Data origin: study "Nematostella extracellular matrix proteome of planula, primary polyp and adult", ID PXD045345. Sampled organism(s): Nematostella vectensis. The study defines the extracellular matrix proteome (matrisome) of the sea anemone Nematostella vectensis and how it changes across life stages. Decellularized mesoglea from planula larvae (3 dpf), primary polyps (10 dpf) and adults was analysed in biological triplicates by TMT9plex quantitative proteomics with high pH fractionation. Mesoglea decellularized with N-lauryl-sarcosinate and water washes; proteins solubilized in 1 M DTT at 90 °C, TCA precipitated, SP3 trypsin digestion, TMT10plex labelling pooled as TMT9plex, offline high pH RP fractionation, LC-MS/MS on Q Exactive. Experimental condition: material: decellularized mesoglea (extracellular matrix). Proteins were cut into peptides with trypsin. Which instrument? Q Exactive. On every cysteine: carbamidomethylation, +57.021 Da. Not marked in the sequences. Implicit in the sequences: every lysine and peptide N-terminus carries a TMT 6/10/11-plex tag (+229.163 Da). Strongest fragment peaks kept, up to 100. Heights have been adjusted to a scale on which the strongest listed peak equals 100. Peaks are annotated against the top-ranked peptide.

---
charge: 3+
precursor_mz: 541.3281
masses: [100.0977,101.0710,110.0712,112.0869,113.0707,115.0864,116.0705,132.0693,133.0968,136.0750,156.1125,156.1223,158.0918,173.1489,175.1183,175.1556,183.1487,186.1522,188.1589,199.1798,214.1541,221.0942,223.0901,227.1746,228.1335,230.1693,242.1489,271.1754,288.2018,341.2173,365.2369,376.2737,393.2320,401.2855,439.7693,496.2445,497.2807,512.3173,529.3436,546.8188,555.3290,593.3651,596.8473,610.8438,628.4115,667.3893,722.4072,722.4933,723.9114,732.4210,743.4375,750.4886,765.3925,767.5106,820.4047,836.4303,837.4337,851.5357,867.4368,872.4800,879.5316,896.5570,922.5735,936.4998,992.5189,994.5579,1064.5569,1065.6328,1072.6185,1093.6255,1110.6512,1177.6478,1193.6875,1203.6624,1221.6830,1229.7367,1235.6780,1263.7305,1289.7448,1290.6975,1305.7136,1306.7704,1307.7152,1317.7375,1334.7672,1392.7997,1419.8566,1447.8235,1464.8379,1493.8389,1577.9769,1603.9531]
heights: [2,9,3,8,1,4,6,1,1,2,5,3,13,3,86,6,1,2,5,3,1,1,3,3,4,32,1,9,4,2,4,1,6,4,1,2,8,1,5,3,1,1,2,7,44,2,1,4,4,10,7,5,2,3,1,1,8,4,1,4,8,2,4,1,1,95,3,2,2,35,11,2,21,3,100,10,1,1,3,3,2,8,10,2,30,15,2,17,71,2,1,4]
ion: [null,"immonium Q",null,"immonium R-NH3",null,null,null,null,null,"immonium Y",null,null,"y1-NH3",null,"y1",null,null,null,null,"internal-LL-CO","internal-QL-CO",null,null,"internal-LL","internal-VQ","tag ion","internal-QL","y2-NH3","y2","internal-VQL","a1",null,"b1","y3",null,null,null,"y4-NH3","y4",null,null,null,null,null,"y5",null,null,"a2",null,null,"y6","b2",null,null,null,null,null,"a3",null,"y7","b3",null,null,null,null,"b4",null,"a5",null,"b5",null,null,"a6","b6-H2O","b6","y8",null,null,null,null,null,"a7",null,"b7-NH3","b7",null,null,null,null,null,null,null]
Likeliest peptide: YKEDVQLLR (99%)
Mods: only the fixed ones; Calculated monoisotopic mass: 1620.9605 Da; Bonds covered: 8 of 8; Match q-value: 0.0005; Observed mass: 1620.962 Da; Stretches of unproven order: none